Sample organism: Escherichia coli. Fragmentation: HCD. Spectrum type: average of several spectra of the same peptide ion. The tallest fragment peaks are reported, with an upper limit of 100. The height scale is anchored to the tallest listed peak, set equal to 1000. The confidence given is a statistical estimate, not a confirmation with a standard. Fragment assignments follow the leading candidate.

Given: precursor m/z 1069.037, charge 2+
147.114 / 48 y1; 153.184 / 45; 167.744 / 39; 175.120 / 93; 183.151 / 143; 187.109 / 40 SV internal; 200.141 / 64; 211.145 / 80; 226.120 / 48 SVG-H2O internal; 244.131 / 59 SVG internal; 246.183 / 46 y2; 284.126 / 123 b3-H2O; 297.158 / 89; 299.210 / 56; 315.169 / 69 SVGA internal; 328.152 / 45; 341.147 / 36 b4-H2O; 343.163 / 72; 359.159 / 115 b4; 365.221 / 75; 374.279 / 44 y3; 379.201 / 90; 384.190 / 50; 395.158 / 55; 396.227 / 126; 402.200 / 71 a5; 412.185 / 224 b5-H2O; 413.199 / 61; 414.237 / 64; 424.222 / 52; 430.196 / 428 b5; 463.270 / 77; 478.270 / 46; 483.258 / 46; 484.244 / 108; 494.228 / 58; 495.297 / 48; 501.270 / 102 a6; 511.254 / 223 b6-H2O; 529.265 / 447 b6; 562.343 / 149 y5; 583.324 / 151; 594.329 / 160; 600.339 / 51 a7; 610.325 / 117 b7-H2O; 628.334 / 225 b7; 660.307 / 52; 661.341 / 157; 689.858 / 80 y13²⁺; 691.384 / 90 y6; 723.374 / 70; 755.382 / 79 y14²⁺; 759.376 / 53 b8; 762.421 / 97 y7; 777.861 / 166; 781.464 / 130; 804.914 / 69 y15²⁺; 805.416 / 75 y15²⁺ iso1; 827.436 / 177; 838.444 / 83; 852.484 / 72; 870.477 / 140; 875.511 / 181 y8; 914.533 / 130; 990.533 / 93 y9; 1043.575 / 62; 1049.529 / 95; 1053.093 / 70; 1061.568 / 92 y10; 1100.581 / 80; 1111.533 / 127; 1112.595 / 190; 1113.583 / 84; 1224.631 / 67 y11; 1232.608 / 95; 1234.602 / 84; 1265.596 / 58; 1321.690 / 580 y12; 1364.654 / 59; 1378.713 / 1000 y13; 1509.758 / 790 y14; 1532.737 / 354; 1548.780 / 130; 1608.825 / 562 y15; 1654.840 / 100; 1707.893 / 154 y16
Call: DSVGAVVMGPYADLAEGMKVK (near certain, 99%)
Modified residues: none; Explained intensity: 59%; Cleavages seen: 16 of 20; Protein match: ATP synthase subunit alpha (atpA, P0ABB0); Order not fixed by the main ion series: D1-G4, G17-M18